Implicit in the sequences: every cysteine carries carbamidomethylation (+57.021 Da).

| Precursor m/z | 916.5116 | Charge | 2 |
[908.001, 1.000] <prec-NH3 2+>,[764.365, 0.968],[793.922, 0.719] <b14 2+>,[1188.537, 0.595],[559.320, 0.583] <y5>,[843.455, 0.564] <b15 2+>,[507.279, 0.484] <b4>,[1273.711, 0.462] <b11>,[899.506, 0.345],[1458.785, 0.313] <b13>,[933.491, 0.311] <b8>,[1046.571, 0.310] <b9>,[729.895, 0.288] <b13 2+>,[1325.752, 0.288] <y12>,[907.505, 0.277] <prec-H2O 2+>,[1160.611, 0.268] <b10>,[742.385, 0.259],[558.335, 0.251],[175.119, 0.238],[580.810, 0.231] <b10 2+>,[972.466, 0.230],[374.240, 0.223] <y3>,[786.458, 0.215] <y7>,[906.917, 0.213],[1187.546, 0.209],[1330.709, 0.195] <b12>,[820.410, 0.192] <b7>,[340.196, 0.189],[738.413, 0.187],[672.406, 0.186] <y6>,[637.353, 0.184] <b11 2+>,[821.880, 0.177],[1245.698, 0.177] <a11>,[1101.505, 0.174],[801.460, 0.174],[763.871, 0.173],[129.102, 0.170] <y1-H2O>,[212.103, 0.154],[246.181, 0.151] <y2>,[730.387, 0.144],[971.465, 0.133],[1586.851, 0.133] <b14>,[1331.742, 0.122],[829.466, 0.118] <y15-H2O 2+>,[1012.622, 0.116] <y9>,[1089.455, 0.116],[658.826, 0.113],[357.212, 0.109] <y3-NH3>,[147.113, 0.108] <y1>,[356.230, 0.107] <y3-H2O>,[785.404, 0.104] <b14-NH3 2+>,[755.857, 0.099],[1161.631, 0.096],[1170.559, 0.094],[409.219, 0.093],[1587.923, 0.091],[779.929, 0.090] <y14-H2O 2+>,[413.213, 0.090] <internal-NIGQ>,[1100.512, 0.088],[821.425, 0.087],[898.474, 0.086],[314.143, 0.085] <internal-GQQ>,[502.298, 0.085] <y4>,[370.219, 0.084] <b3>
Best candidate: RVNHPSEILNIGQQVK
Conf.: near certain, 99%
Lower-ranked matches: none found
Bonds covered: 11 of 15 | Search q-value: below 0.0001

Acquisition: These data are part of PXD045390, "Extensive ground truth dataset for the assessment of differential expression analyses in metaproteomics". Digestion enzyme: trypsin. Instrument used: Orbitrap Exploris 480. Fragmentation used: HCD.